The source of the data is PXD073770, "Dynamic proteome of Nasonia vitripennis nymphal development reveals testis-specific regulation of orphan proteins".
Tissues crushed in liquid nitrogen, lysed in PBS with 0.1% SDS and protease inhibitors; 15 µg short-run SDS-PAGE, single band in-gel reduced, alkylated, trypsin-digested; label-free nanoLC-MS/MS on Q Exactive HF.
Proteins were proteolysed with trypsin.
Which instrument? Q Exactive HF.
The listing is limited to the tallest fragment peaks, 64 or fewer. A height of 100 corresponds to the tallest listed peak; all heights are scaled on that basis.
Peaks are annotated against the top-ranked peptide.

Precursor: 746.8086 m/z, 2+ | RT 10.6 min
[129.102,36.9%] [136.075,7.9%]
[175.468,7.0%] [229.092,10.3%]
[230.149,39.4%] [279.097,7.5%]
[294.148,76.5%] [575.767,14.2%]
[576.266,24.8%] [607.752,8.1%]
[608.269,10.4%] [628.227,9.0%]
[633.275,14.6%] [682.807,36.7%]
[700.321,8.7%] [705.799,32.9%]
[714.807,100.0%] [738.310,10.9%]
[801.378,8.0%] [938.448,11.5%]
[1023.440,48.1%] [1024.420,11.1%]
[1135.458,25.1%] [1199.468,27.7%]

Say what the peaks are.
* 294.15 = y2 +M(ox)K
* 700.32 = y5 +KYD
* 801.38 = y6 +T
* 938.45 = y7 +H
* 607.75 = y9^2 +M(ox)E
* 279.10 = b2 +YD
* 1199.47 = b9
* 129.10 = y1-18
* 230.15 = y2-64
* 1135.46 = b9-64
* 714.81 = prec-64^2
* 136.08 = immonium Y

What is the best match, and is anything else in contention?
* YDM(ox)EHTKYDM(ox)K (near certain, 99%)

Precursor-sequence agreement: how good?
The calculated m/z is 746.8078, so the error is +1.1 ppm.

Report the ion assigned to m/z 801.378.
At m/z 801.378 the ion is y6, which denotes the last 6 residues (TKYDMK), charge 1+.

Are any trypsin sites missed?
No cut occurred after K7, so the count is 1.